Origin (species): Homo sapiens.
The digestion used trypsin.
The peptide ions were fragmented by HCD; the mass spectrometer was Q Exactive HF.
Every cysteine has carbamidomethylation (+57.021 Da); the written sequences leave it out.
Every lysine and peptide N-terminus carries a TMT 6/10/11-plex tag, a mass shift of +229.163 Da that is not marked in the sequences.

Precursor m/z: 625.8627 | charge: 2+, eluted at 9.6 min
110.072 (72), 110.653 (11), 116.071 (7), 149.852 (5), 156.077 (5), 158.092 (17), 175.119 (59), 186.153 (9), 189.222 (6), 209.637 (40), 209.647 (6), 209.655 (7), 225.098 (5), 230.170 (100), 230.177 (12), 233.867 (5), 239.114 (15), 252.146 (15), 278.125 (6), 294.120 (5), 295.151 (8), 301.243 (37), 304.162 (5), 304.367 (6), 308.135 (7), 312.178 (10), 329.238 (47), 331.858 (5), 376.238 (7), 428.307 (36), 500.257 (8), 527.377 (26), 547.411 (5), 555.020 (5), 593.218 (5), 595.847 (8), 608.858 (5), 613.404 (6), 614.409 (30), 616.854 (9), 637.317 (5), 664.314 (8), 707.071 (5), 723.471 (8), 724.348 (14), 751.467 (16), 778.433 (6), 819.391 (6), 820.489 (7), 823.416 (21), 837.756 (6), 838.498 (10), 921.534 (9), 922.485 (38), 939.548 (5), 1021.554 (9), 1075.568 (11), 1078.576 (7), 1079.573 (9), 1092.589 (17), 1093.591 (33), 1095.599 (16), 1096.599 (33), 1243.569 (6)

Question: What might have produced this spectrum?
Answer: VVVSHSTHR (99%)

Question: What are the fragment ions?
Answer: 230.170 -> intact tag | 110.072 -> immonium H | 175.119 -> y1 | 329.238 -> b1 | 922.485 -> y8 | 301.243 -> a1 | 428.307 -> b2 | 614.409 -> b4 | 527.377 -> b3 | 823.416 -> y7 | 158.092 -> y1-17 | 751.467 -> b5 | 239.114 -> int. TH | 724.348 -> y6 | 838.498 -> b6 | 312.178 -> y2 | 616.854 -> p-18(2+) | 921.534 -> b7-18 | 500.257 -> y4 | 723.471 -> a5 | 295.151 -> y2-17 | 820.489 -> b6-18 | 376.238 -> b5(2+) | 637.317 -> y5 | 939.548 -> b7 | 225.098 -> int. SH

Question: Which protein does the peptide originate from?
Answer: Eukaryotic translation initiation factor 3 subunit M (EIF3M, Q7L2H7), residues 332 to 340.

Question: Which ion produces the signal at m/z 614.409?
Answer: The identity of the m/z 614.409 peak is b4: the first 4 residues (VVVS), charge 1+.